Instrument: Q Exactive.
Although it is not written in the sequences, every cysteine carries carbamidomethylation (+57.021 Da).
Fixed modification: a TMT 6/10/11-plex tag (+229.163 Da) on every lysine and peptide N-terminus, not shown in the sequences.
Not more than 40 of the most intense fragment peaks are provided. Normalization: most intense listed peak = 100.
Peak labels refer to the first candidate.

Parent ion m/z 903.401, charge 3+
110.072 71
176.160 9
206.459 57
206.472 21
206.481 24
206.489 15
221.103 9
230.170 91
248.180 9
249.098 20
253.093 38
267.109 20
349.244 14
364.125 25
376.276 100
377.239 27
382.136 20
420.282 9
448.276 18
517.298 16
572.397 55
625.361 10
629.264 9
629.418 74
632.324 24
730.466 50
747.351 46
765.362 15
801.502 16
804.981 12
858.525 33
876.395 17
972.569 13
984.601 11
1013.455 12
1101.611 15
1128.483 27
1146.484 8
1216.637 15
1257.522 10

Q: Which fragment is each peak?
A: y1 (376.276); y3 (572.397); y4 (629.418); y5 (730.466); y6 (801.502); y7 (858.525); y8 (972.569); y9 (1101.611); y10 (1216.637); b1 (377.239); b2 (448.276); b3-H3PO4 (517.298); b4-H3PO4 (632.324); b5-H3PO4 (747.351); b6-H3PO4 (876.395); b7-H3PO4 (1013.455); b8-H3PO4 (1128.483); b9-H3PO4 (1257.522); b9-H3PO4++ (629.264); a1 (349.244); a2 (420.282); internal EH-H2O (249.098); internal HD (253.093); internal EH (267.109); internal DEH-H2O (364.125); internal DEH (382.136); imm. H (110.072); intact tag (230.170)

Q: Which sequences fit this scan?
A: FAS[Phospho]DDEHDEHDENGATGPVK (prob. 99%)

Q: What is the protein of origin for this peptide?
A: Lupus La protein (SSB, P05455), residues 364 to 383.